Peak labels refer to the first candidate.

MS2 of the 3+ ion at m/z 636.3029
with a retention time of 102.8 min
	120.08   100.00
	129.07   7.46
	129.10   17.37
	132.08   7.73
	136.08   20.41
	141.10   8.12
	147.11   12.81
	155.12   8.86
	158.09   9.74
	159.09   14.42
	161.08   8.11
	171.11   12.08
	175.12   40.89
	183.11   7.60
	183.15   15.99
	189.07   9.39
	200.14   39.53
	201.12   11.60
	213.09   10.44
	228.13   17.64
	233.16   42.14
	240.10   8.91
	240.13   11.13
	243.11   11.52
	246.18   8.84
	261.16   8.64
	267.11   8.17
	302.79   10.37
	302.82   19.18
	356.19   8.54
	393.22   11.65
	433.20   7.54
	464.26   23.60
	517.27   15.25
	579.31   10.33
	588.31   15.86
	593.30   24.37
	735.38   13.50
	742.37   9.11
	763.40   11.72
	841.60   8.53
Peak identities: {"175.12": "y1 +R", "393.22": "y3 +AF", "464.26": "y4 +A", "593.30": "y5 +E", "763.40": "y7 +GL", "261.16": "b2 +FI", "158.09": "y1-NH3", "233.16": "a2", "171.11": "int. GL", "213.09": "int. DP", "243.11": "int. QN", "120.08": "Imm-F"}
Assignment: FIEQDPDGQNGLEAAFR (prob. 90%)
Modified residues: none
Chemical formula: C83H123N23O29
Matched intensity: 46%
Source protein: DNA-directed RNA polymerase subunit beta (rpoB, B4EYU9)
Protein positions: 38-54
Species: Proteus mirabilis
Precursor neutral mass: 1905.887 Da

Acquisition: Organisms in this study: Candida albicans and Proteus mirabilis HI4320. Sample details: strain: HI4320; medium: KBM cell culture medium; treatment: none (unconditioned medium); time: 5 h. Peptides were produced with trypsin as the protease. Recorded on Q Exactive HF.